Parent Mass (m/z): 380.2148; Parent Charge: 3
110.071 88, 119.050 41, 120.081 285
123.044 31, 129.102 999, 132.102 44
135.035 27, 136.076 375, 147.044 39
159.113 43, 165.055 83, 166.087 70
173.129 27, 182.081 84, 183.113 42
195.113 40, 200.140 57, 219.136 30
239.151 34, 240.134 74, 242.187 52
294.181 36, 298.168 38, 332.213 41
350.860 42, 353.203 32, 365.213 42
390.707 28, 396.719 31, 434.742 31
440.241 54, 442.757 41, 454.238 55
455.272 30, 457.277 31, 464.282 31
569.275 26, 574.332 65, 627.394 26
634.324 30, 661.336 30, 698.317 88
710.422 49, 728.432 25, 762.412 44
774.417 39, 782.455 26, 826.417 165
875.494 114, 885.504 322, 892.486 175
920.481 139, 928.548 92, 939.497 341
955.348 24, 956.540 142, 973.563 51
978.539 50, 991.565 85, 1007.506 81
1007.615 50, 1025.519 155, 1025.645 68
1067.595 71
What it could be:
- AKLKEM(+15.99)QKF, probability 99%
Modifications: oxidation on M6
Precursor error: +0.8 ppm
Bonds covered: 7 of 8
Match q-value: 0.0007
Measured neutral mass: 1137.623 Da
Fragment annotation: 120.081: Imm-F, 166.087: y1, 183.113: b2-NH3, 200.140: b2, 294.181: y2, 569.275: y4, 634.324: y5-CH4SO, 698.317: y5, 762.412: y6-CH4SO, 826.417: y6, 875.494: y7-CH4SO, 939.497: y7, 1067.595: y8

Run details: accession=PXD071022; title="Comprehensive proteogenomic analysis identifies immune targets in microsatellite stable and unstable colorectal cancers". Source organism: Homo sapiens. Conditions of this sample: material: primary tumor tissue (colon); clinical group: colorectal adenocarcinoma; extract: HLA class I peptides (W6/32 immunoprecipitation). Which protease was used? None; the peptides were measured undigested. Run on Orbitrap Ascend.